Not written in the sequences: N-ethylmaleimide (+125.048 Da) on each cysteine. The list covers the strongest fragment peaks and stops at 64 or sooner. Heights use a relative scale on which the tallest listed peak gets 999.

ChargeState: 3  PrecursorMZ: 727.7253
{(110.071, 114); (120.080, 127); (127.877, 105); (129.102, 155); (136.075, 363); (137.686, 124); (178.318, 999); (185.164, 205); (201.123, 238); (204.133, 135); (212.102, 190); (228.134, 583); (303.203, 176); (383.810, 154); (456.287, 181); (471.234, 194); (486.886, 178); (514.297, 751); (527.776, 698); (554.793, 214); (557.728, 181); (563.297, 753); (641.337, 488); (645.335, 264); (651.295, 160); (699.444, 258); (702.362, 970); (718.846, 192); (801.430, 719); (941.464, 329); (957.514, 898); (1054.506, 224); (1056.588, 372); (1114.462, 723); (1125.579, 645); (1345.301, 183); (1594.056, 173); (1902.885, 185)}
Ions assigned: {"y_2": 204.133, "y_3": 303.203, "y_5": 514.297, "y_6": 645.335, "y_7": 702.362, "y_8": 801.430, "y_10": 957.514, "y_11": 1056.588, "b_9": 941.464, "b_9++": 471.234, "b_10++": 527.776, "b_11": 1125.579, "b_11++": 563.297, "b_13++": 641.337, "y_1-H2O": 129.102, "int(PN)": 212.102, "int(NL)": 228.134}
Suggested sequence: AMLGRPSNNLAVGVVGMPNVGK (99%)
Modifications: none
Formula: C93H161N29O27S2
Precursor error: -0.8 ppm
Share of listed intensity explained: 61%
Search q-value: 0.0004
Stretches of unproven order: A1-N9, P18-N19, G21-K22

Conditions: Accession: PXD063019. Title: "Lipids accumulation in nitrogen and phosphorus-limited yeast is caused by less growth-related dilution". Organisms in this study: Yarrowia lipolytica and Rhodotorula toruloides. Sample conditions: strain: IFO0880; material: cells; method: label-free data-dependent acquisition, Orbitrap Fusion Lumos. Proteins were proteolysed with trypsin. The peptide ions were fragmented by HCD.